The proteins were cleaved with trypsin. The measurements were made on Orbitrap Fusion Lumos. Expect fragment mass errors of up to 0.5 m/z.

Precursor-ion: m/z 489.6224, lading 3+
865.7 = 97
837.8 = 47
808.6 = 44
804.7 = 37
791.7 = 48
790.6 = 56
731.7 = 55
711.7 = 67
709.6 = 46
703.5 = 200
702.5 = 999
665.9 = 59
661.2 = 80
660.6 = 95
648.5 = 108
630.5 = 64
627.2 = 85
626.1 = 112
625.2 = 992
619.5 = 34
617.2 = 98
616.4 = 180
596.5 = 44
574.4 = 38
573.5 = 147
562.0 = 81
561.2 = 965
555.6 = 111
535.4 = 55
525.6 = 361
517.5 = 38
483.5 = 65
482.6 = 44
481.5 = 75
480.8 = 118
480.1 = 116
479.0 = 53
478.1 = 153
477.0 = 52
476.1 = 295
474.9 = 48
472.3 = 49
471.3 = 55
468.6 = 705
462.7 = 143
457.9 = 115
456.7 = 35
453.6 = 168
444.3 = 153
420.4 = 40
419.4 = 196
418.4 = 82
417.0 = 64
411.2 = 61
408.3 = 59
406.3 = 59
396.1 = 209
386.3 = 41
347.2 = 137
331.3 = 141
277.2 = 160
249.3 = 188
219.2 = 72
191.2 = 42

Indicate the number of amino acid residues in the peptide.
Residue count: 14.

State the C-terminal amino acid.
Arginine [R].

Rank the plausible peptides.
M[+15.9949]AQAVLPIIKPGGR
Match confidence: 99%

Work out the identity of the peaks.
219.2 (b2) | 347.2 (b3) | 386.3 (y4) | 419.4 (y8²⁺) | 468.6 (b9-H2O²⁺) | 476.1 (y9²⁺) | 525.6 (y10²⁺) | 561.2 (y11²⁺) | 625.2 (y12²⁺) | 630.5 (b6) | 660.6 (y13²⁺)

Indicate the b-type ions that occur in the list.
b2, b3 and b6.

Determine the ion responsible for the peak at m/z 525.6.
The ion at m/z 525.6 is y10²⁺, corresponding to the last 10 residues (VLPIIKPGGR), charge 2+.

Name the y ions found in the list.
y4, y8, y9, y10, y11, y12 and y13.